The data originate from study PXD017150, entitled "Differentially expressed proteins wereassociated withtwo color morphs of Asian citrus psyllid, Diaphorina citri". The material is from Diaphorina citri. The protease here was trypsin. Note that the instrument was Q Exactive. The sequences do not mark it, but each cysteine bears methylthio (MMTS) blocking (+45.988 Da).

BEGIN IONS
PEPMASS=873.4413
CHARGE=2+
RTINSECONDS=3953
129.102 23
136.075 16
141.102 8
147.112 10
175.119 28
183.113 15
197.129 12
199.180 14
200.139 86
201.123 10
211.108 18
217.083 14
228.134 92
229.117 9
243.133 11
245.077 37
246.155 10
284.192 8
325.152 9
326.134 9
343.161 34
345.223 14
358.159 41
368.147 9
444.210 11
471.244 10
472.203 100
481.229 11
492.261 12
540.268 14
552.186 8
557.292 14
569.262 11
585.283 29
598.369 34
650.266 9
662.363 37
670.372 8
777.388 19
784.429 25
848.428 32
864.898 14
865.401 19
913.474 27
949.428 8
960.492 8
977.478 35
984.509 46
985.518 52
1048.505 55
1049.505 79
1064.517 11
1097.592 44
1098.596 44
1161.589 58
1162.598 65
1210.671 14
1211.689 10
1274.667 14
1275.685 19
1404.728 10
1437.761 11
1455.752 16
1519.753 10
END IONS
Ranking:
1. NLDEIIAEADGIM[Oxidation]VAR 99%
Mods: oxidation on M13
Chemical formula: C73H124N20O27S
Calculated monoisotopic mass: 1744.8666 Da
Mass error: +0.9 ppm
Bond coverage: 13 of 15
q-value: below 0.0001
Protein match: pyruvate kinase (LOC103517401, A0A3Q0JE86)
Protein positions: 101-116
Measured neutral mass: 1744.868 Da
Residues whose order the peaks leave open: N1-L2, G11-I12
Identified fragments: 175.119 y1, 200.139 a2, 201.123 int. LD-28, 211.108 b2-17, 217.083 int. DE-28, 228.134 b2, 229.117 int. LD, 243.133 int. EI, 245.077 int. DE, 246.155 y2, 325.152 b3-18, 326.134 b3-17, 343.161 b3, 345.223 y3, 358.159 int. LDE, 444.210 a4, 471.244 int. LDEI, 472.203 b4, 492.261 y4, 557.292 a5, 585.283 b5, 598.369 y6-64, 662.363 y6, 777.388 y7, 784.429 y8-64, 848.428 y8, 913.474 y9-64, 977.478 y9, 984.509 y10-64, 985.518 y10-64 isotope, 1048.505 y10, 1097.592 y11-64, 1098.596 y11-64 isotope, 1161.589 y11, 1162.598 y11 isotope, 1210.671 y12-64, 1274.667 y12